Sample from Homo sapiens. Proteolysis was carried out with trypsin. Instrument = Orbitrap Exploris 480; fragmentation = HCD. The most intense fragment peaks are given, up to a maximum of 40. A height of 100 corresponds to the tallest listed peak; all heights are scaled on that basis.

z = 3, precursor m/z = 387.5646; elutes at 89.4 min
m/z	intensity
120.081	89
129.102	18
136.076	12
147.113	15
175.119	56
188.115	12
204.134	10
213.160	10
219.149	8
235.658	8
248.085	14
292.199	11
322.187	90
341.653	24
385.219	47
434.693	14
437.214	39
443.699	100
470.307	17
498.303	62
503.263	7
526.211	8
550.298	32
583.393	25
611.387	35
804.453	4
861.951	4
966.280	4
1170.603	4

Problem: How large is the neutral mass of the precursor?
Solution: Subtract 1.00728 from the m/z and multiply the result by 3: 1159.672 Da.

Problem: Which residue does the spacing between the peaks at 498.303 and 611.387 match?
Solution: Difference 113.084, in line with leucine or isoleucine (L/I) (residue mass 113.084).

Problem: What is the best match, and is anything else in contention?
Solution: LRDLIIDFR, 0.99

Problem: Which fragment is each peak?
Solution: y1 = 175.12 | y2 = 322.19 | y3 = 437.21 | y4 = 550.30 | b3 = 385.22 | b4 = 498.30 | b5 = 611.39 | a4 = 470.31 | a5 = 583.39 | immonium F = 120.08

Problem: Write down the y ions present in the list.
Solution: y1, y2, y3 and y4.

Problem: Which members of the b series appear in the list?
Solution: b3, b4 and b5.